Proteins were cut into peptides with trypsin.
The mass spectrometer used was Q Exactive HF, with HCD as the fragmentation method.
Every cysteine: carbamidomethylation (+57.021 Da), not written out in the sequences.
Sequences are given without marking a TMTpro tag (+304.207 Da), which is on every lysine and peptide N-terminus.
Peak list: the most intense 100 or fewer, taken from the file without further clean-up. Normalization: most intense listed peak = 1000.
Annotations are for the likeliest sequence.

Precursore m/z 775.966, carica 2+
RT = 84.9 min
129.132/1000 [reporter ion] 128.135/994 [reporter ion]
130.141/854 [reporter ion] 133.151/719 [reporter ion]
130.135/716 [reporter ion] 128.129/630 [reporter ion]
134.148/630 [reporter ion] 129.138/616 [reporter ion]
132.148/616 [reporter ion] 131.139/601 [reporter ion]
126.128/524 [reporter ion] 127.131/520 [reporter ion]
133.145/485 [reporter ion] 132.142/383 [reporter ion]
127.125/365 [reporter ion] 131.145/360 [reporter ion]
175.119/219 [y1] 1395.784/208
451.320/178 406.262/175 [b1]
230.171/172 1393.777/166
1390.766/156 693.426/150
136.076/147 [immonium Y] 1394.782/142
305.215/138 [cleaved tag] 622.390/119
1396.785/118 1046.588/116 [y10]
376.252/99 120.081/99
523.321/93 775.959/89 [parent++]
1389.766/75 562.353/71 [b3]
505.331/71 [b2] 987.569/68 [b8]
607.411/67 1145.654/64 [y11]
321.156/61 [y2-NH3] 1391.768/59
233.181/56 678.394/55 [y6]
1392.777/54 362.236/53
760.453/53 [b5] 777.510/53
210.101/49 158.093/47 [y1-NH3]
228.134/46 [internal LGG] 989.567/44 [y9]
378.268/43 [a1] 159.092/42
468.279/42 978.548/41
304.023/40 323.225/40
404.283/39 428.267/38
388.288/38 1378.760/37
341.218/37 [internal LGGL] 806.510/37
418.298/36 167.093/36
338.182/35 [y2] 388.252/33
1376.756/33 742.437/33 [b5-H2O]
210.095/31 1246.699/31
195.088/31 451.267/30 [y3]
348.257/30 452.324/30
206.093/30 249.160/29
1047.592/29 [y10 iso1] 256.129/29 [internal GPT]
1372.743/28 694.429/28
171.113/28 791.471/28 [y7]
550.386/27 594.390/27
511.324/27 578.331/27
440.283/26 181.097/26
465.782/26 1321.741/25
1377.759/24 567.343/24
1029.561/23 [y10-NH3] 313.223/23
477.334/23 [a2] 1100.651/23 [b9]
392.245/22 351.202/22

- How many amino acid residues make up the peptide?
  The peptide has 12 residues.

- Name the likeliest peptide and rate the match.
  TVGPTLGGLLYR
ID confidence: 99%
Close rivals: none

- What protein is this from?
  Solute carrier family 22 member 18 (Slc67a1, Q6AY78), residues 366 to 377; number of other genes with the same peptide: 1.

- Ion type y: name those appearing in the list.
  y1, y2, y3, y6, y7, y9, y10 and y11.